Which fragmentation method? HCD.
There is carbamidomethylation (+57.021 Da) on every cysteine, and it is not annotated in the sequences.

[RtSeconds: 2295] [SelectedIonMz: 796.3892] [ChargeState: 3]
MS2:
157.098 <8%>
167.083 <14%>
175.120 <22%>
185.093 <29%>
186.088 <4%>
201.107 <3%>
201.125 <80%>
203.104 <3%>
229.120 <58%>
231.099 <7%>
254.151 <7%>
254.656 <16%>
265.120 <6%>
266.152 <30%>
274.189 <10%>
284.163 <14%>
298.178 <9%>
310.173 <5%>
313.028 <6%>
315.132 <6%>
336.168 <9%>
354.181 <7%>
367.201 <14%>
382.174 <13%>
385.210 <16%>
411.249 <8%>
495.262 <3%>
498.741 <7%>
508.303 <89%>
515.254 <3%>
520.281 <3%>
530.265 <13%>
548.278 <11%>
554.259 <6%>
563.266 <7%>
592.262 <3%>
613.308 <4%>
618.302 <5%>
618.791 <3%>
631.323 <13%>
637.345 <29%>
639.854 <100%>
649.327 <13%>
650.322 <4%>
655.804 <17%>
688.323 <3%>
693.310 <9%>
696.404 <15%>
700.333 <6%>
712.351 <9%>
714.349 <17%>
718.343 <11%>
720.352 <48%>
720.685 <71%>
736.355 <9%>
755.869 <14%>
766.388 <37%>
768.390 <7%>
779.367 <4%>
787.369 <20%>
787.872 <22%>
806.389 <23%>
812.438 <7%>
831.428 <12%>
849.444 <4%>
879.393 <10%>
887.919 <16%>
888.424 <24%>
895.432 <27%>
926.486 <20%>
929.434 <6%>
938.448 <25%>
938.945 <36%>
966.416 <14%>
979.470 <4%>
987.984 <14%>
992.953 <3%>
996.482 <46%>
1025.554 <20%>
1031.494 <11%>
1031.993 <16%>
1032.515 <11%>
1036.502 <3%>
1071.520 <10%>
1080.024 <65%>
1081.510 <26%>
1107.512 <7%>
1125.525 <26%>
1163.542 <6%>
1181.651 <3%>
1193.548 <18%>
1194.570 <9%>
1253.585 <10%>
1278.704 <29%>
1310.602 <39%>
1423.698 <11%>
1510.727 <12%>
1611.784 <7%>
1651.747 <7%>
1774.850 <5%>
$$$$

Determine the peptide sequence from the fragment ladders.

Precursor: m/z 796.3892; charge: 3+; neutral mass: 2386.146 Da.

y fragments, read from the C-terminus, starting with one water and one proton (19.018):
y1 175.120: +156.102 = R
y2 274.189: +99.069 = V
y3 411.249: +137.060 = H
y4 508.303: +97.054 = P
y5 637.345: +129.042 = E
y6 766.388: +129.043 = E
y7 895.432: +129.044 = E
y8 996.482: +101.050 = T
y9 1125.525: +129.043 = E
y10 1253.585: +128.060 = Q
y11 1310.602: +57.017 = G
y12 1423.698: +113.096 = L/I
y13 1510.727: +87.029 = S
y14 1611.784: +101.057 = T
y15 1774.850: +163.066 = Y
From the end of the y ladder to the whole peptide (MH+): 612.30 = a stretch that the mass alone does not identify

From these steps alone: {612.30}YTSLGQETEEEPHVR. L stands for leucine or isoleucine, which have the same mass.

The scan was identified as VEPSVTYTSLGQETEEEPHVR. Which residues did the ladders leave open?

VEPSVT accounts for the 612.30 gap (calc. 612.312).
Total: 2386.129 Da calculated, 2386.146 Da from the precursor.

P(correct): 0.99
Peak annotations:
m/z 157.098: PS-28 internal
m/z 167.083: PS-18 internal
m/z 175.120: y1
m/z 185.093: PS internal
m/z 186.088: GQ internal
m/z 201.125: a2
m/z 203.104: ET-28 internal
m/z 229.120: b2
m/z 231.099: ET internal
m/z 254.656: y4^2
m/z 265.120: TY internal
m/z 266.152: PSV-18 internal
m/z 274.189: y2
m/z 284.163: PSV internal
m/z 298.178: a3
m/z 310.173: y5-18^2
m/z 315.132: GQE internal
m/z 385.210: PSVT internal
m/z 411.249: y3
m/z 498.741: y8^2
m/z 508.303: y4
m/z 548.278: PSVTY internal
m/z 554.259: y9-18^2
m/z 563.266: y9^2
m/z 618.791: y10-17^2
m/z 637.345: y5
m/z 649.327: PSVTYT internal
m/z 655.804: y11^2
m/z 712.351: y12^2
m/z 720.352: y19^3
m/z 720.685: y19^3+i
m/z 755.869: y13^2
m/z 766.388: y6
m/z 806.389: y14^2
m/z 887.919: y15^2
m/z 888.424: y15^2+i
m/z 895.432: y7
m/z 929.434: y16-18^2
m/z 938.448: y16^2
m/z 938.945: y16^2+i
m/z 979.470: y17-17^2
m/z 987.984: y17^2
m/z 996.482: y8
m/z 1031.494: y18^2
m/z 1031.993: y18^2+i
m/z 1071.520: y19-17^2
m/z 1080.024: y19^2
m/z 1107.512: y9-18
m/z 1125.525: y9
m/z 1253.585: y10
m/z 1310.602: y11
m/z 1423.698: y12
m/z 1510.727: y13
m/z 1611.784: y14
m/z 1774.850: y15